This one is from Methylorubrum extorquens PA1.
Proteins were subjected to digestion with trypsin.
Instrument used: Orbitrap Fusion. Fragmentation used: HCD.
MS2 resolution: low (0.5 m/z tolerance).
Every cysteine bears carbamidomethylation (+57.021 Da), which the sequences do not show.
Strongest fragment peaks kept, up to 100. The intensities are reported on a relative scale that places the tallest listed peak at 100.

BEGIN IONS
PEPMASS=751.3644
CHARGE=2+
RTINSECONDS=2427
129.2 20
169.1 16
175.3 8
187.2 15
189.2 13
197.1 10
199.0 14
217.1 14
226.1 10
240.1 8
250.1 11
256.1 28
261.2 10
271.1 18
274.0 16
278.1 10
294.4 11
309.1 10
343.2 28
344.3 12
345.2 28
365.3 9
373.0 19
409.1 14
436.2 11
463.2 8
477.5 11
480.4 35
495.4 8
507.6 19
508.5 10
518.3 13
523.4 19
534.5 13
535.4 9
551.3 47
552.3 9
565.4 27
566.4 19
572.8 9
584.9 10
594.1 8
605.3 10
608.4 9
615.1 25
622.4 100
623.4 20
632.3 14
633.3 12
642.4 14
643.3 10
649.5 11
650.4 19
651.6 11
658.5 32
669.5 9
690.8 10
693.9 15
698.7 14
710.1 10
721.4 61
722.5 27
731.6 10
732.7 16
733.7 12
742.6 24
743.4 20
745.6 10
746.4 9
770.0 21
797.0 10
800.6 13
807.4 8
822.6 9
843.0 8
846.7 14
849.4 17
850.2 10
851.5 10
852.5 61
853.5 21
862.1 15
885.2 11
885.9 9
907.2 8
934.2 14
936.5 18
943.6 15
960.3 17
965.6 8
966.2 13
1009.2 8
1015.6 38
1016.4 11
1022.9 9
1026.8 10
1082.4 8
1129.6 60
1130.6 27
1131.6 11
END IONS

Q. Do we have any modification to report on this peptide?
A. No, none.

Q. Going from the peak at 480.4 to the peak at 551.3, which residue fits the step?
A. The residue mass of alanine (A) is 71.0, which matches the gap of 70.9.

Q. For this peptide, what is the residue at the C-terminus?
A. Alanine (A).

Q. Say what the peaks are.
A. y2-H2O = 169.1; y2 = 187.2; a2 = 189.2; b2-H2O = 199.0; b2 = 217.1; b3-H2O = 256.1; y3 = 343.2; a4 = 345.2; y4-NH3 = 463.2; y4 = 480.4; y5 = 551.3; y5 isotope = 552.3; y10++ = 565.4; y6 = 622.4; y6 isotope = 623.4; b6-H2O = 632.3; b6 = 650.4; b12++ = 658.5; y13++ = 693.9; y7 = 721.4; y7 isotope = 722.5; precursor-H2O++ = 742.6; y8 = 852.5; y8 isotope = 853.5; y9 = 1015.6; y9 isotope = 1016.4; y10 = 1129.6; y10 isotope = 1130.6

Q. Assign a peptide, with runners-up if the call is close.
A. DTGVNYMVAAHRPA - 0.99

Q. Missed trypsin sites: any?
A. Zero.

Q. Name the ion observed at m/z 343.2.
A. At m/z 343.2: y3, corresponding to the last 3 residues (RPA), charge 1+.

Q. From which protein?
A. Ubiquinone biosynthesis O-methyltransferase (ubiG, A0AAX3WH68), residues 235 to 248.

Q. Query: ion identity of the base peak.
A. Ion: y6. m/z: 622.4. Corresponds to the last 6 residues (AAHRPA), charge 1+.